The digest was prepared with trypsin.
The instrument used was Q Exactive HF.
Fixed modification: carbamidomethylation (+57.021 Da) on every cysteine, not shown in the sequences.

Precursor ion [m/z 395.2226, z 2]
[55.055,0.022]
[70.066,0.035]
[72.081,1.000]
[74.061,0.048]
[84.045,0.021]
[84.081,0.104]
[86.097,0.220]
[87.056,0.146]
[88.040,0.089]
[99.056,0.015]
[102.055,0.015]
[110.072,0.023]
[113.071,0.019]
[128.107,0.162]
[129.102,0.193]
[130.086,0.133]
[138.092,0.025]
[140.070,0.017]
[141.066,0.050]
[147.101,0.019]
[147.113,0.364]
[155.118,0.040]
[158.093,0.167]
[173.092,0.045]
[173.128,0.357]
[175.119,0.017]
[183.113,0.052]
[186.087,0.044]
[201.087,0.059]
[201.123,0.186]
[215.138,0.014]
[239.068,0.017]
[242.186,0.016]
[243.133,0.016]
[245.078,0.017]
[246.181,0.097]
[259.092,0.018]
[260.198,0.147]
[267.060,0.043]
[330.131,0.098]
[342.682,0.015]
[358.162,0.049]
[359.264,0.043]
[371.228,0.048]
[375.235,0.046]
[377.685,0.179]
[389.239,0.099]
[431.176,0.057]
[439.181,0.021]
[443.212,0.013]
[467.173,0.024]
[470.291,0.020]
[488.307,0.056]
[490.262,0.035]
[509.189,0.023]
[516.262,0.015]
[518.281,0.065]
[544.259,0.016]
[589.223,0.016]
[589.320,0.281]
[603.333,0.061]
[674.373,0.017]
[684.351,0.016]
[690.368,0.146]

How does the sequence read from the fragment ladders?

With m/z 395.2226 and charge 2+, the precursor has a neutral mass of 788.431 Da.

The y ladder begins at 19.018 (water plus a proton) and is read from the C-terminus:
y1 147.113: +128.095 = K
y2 260.198: +113.085 = L/I
y3 389.239: +129.041 = E
y4 518.281: +129.042 = E
y5 589.320: +71.039 = A
y6 690.368: +101.048 = T
Beyond the last y ion, up to the whole peptide (MH+): 99.07 = V

The assignment is VTAEELK, and calculation gives its mass as 788.428 Da. The ladders do not distinguish L from I.

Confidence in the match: 0.99
Explained peaks:
72.081 immonium V
74.061 immonium T
84.045 immonium E-H2O
84.081 immonium K-NH3
86.097 immonium L/I
102.055 immonium E
129.102 y1-H2O
130.086 y1-NH3
147.113 y1
173.092 internal TA
173.128 a2
183.113 b2-H2O
201.087 internal AE
201.123 b2
215.138 internal EL-CO
242.186 y2-H2O
243.133 internal EL
259.092 internal EE
260.198 y2
330.131 internal AEE
371.228 y3-H2O
389.239 y3
431.176 internal TAEE
443.212 internal AEEL
518.281 y4
589.320 y5
690.368 y6